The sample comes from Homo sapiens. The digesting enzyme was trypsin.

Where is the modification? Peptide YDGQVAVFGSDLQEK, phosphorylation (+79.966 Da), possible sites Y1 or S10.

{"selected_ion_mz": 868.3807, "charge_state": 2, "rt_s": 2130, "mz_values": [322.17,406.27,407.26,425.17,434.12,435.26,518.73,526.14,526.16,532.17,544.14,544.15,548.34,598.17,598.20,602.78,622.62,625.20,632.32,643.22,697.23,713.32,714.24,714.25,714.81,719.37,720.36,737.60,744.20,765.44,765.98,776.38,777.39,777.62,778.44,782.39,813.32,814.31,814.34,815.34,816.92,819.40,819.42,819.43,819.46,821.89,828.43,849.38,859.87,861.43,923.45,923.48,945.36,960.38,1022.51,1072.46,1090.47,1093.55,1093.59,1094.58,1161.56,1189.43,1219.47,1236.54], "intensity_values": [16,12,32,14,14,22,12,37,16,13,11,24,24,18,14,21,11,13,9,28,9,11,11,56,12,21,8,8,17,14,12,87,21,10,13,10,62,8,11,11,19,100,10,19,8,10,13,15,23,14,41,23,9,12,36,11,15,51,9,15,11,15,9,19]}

b_6 at 714.25, y_7 at 776.38 and b_7 at 813.32 will fit Y1 but will not fit S10. The modification is assigned to Y1: Y[Phospho]DGQVAVFGSDLQEK.

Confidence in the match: 99%
Fragment matches:
| m/z | ion |
|---|---|
| 526.14 | b_4-18 |
| 544.15 | b_4 |
| 625.20 | b_5-18 |
| 632.32 | y_5 |
| 643.22 | b_5 |
| 697.23 | b_6-17 |
| 714.25 | b_6 |
| 719.37 | y_6 |
| 776.38 | y_7 |
| 813.32 | b_7 |
| 819.40 | precursor-98^2 |
| 859.87 | precursor-17^2 |
| 923.45 | y_8 |
| 960.38 | b_8 |
| 1022.51 | y_9 |
| 1093.55 | y_10 |
| 1219.47 | b_11 |